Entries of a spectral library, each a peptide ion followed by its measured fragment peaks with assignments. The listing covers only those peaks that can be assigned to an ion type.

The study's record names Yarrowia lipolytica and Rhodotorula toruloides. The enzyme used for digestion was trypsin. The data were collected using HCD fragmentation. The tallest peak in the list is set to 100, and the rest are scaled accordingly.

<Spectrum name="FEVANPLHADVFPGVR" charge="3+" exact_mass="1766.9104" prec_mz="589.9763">
<productMz>110.071 120.080 143.117 171.113 175.119 214.634 249.123 277.118 283.141 285.156 325.188 348.202 376.187 382.209 411.235 428.262 447.225 499.265 534.269 555.808 575.330 583.975 595.328 604.334 633.340 652.844 661.354 674.398 696.873 737.400 737.897 746.407 789.426 801.923 810.929 860.462 997.521 1094.525 1110.605 1193.587 1207.656</productMz>
<I>3 39 1 1 2 2 45 46 1 4 1 2 6 1 1 10 1 17 1 2 6 2 2 38 1 2 19 8 42 1 2 100 9 6 22 21 20 1 3 1 7</I>
<ion>"imm. H" "imm. F" "internal-VA-CO" "internal-VA" "y1" "y4^2" "a2" "b2" "internal-ANP" "internal-VAN" "internal-NPL" "internal-PLH" "b3" "internal-VANP" "y4-NH3" "y4" "b4" "y9^2" "internal-PLHAD" "y10^2" "y5" "p-H2O^3" "y11-H2O^2" "y11^2" "internal-PLHADV" "y12-NH3^2" "y12^2" "y6" "y13^2" "y14-H2O^2" "y14-NH3^2" "y14^2" "y7" "y15-H2O^2" "y15^2" "y8" "y9" "b10" "y10" "b11" "y11"</ion>
</Spectrum>
Confidence: high

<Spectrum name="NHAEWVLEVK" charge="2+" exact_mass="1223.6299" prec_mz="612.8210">
<productMz>110.070 129.101 130.086 147.112 235.081 246.180 252.107 306.118 323.144 488.308 604.306 638.270 737.337 773.455 850.419 902.491 973.530 979.451</productMz>
<I>79 29 24 42 56 48 80 26 28 19 70 18 33 25 30 40 100 31</I>
<ion>"imm. H" "y1-H2O" "y1-NH3" "y1" "b2-NH3" "y2" "b2" "b3-NH3" "b3" "y4" "p-NH3^2" "b5" "b6" "y6" "b7" "y7" "y8" "b8"</ion>
</Spectrum>
Confidence: high

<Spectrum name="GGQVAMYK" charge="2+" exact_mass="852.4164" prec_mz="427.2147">
<productMz>115.049 129.101 130.086 136.075 147.112 171.112 186.086 215.113 243.108 256.631 292.165 302.152 310.175 314.181 342.175 370.193 441.215 512.252 611.320 722.352 739.378</productMz>
<I>41 19 18 16 40 6 9 8 49 5 10 15 77 5 6 4 36 100 89 28 8</I>
<ion>"b2" "y1-H2O" "y1-NH3" "imm. Y" "y1" "internal-VA" "internal-GQ" "a3" "b3" "y4^2" "y2-H2O" "internal-VAM" "y2" "a4" "b4" "y6^2" "y3" "y4" "y5" "y6-NH3" "y6"</ion>
</Spectrum>
Confidence: high

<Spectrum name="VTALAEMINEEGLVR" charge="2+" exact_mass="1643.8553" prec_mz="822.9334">
<productMz>183.112 185.164 213.158 254.149 816.419 929.505 1060.544 1189.586 1260.625 1373.717 1444.746</productMz>
<I>15 49 42 58 61 51 57 70 100 19 25</I>
<ion>"b2-H2O" "internal-LV-CO" "internal-LV" "b3-H2O" "y7" "y8" "y9" "y10" "y11" "y12" "y13"</ion>
</Spectrum>
Confidence: high